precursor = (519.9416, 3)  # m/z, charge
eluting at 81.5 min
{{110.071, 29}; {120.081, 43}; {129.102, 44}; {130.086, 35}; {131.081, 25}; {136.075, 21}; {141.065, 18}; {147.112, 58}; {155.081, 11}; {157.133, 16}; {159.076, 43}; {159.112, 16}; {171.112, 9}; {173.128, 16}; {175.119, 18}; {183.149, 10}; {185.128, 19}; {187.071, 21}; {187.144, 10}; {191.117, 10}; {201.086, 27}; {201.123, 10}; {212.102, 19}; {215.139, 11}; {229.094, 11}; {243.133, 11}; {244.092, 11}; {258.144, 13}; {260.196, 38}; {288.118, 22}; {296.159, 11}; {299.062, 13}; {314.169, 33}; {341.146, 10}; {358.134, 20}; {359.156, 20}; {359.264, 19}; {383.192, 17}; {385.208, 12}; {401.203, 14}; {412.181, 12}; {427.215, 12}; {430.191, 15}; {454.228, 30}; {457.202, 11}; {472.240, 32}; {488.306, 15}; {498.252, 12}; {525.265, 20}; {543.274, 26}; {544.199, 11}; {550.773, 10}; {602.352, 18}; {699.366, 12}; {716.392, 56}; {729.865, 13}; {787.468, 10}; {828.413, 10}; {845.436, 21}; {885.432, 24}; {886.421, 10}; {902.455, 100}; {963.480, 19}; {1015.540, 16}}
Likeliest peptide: ASAELALGENNEVLK
Confidence: 0.99
Formula: C66H112N18O25
Error: -1.0 ppm
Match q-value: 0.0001
Protein: Aspartate aminotransferase, mitochondrial (Got2, P05202)
Position in protein: 108-122
What each peak is: 902.46 y8; 147.11 y1; 716.39 y6; 129.10 y1-H2O; 159.08 b2; 260.20 y2; 130.09 y1-NH3; 314.17 int(AEL); 472.24 b5; 454.23 b5-H2O; 201.09 int(AE); 543.27 b6; 131.08 a2; 885.43 y8-NH3; 288.12 int(SAE); 187.07 int(GE); 845.44 y7; 358.13 int(ENN); 359.16 b4; 525.27 b6-H2O; 359.26 y3; 212.10 b3-H2O; 185.13 int(LA); 602.35 y5; 141.07 b2-H2O; 157.13 int(LA-CO); 1015.54 y9; 488.31 y4; 401.20 int(SAEL); 385.21 int(AELA); 699.37 y6-NH3; 229.09 int(NN); 457.20 int(NNEV); 243.13 int(EL); 215.14 int(EL-CO); 296.16 int(AEL-H2O); 244.09 int(EN); 341.15 b4-H2O; 828.41 y7-NH3; 171.11 int(LG)

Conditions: Sample from Mus musculus. The sample: material: whole brain; genotype: wild type (Grb2 fl/fl control). The protein sample was treated with trypsin for digestion. Data were collected with HCD fragmentation on Q Exactive Plus.